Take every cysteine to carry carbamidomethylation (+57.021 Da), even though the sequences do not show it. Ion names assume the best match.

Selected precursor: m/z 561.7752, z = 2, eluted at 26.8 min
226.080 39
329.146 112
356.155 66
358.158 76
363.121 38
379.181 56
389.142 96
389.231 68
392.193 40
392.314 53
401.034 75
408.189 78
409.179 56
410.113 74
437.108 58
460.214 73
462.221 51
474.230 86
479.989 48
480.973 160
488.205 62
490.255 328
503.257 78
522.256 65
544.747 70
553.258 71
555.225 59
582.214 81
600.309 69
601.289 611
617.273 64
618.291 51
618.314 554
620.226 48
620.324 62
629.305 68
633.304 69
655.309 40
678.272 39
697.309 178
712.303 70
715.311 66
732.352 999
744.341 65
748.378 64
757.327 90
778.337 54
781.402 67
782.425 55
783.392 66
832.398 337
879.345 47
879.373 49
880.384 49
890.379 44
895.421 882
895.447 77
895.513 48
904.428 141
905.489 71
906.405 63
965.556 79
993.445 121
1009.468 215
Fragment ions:
488.205: b4-17
490.255: y4
553.258: parent-17^2
600.309: y5-18
601.289: y5-17
618.314: y5
633.304: b5
732.352: y6
895.421: y7
1009.468: y8
Leading candidate: LNYNQLSDR
Confidence: 0.99
Chemical formula: C47H75N15O17
Calculated monoisotopic mass: 1121.5465 Da
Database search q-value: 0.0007
From protein: Prolargin (PRELP, Q9GKN8)
Residues: 272-280
Neutral mass: 1121.536 Da
Order not shown by the fragments: L6-R9

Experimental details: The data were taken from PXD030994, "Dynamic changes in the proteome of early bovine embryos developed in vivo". Biological source: Bos taurus. Recorded for this sample: strain: Holstein (donor dams); material: pooled embryos; setting: developed in vivo; time: blastocyst. Protease used: trypsin. Run on timsTOF Pro.